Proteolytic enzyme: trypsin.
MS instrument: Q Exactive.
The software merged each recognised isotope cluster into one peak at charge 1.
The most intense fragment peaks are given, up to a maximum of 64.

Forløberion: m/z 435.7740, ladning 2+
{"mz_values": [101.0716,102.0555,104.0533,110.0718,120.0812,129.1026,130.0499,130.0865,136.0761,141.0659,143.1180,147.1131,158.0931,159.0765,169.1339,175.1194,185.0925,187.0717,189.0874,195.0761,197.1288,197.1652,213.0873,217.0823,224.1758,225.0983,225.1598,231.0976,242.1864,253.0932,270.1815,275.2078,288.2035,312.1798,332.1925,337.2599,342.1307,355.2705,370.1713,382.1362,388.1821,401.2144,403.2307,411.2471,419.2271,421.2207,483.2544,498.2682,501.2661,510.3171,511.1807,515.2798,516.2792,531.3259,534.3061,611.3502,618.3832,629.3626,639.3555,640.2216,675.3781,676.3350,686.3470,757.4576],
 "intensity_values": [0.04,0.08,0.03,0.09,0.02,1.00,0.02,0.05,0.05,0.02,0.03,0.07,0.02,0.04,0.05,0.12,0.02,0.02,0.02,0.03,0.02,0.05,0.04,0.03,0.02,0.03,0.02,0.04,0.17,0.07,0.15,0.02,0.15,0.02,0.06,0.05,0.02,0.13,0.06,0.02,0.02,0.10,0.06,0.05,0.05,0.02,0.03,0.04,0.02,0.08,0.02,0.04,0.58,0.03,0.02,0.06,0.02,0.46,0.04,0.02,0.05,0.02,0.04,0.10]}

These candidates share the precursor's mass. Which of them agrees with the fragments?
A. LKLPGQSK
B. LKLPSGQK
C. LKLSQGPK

Answer: B

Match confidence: confident
Fragment ions: 101.0716 = imm. Q, 129.1026 = y1-18, 130.0865 = y1-17, 147.1131 = y1, 185.0925 = int. PS, 224.1758 = b2-18, 225.1598 = b2-17, 242.1864 = b2, 270.1815 = b5^2, 332.1925 = y3, 337.2599 = b3-18, 355.2705 = b3, 370.1713 = int. PSGQ, 401.2144 = y4-18, 419.2271 = y4, 498.2682 = y5-18, 516.2792 = y5, 611.3502 = y6-18, 629.3626 = y6, 757.4576 = y7